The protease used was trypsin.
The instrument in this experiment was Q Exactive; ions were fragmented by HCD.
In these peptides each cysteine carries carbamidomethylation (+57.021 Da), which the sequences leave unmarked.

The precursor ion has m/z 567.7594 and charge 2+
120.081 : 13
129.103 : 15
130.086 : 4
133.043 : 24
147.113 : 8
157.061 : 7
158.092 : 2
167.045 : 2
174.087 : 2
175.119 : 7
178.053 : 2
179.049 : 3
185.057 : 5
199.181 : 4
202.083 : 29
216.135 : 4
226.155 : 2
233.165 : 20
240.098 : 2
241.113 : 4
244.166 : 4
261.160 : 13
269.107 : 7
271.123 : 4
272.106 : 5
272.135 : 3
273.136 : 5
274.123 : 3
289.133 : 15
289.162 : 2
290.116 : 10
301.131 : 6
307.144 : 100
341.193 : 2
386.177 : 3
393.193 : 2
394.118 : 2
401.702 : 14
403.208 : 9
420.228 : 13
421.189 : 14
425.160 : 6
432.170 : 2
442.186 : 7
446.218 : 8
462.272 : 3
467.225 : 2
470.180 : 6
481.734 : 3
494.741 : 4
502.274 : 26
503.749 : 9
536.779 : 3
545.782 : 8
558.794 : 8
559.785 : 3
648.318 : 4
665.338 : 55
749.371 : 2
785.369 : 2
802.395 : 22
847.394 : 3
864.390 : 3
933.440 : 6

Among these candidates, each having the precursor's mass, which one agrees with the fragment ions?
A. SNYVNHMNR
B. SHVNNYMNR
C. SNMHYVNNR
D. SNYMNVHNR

The answer is SNMHYVNNR, option C. b and y ions matched to peaks: 5 for A, 2 for B, 11 for C and 5 for D.

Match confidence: 99%
Assigned peaks: 665.338 [y5], 202.083 [b2], 502.274 [y4], 802.395 [y6], 401.702 [y6++], 403.208 [y3], 175.119 [y1], 442.186 [a4], 933.440 [y7], 470.180 [b4], 185.057 [b2-NH3], 386.177 [y3-NH3], 272.135 [y2-NH3], 432.170 [int(MHY)], 158.092 [y1-NH3], 289.162 [y2], 393.193 [y6-NH3++], 174.087 [a2], 467.225 [y7++], 785.369 [y6-NH3]